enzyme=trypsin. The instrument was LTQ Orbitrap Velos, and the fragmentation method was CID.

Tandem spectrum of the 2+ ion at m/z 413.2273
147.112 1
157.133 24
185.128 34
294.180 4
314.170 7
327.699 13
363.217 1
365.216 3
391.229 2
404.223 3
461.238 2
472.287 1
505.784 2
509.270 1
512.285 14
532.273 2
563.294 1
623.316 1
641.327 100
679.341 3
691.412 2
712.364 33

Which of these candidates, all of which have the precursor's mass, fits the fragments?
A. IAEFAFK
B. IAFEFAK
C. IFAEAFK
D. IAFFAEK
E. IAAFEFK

Answer: A, IAEFAFK. A count of matched b and y ions gives 11 for A, 7 for B, 7 for C, 5 for D and 7 for E.

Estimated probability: 99%
Ions assigned:
  147.112 y1
  294.180 y2
  365.216 y3
  512.285 y4
  641.327 y5
  712.364 y6
  185.128 b2
  314.170 b3
  461.238 b4
  532.273 b5
  679.341 b6
  623.316 y5-H2O
  157.133 a2
  404.223 precursor-H2O++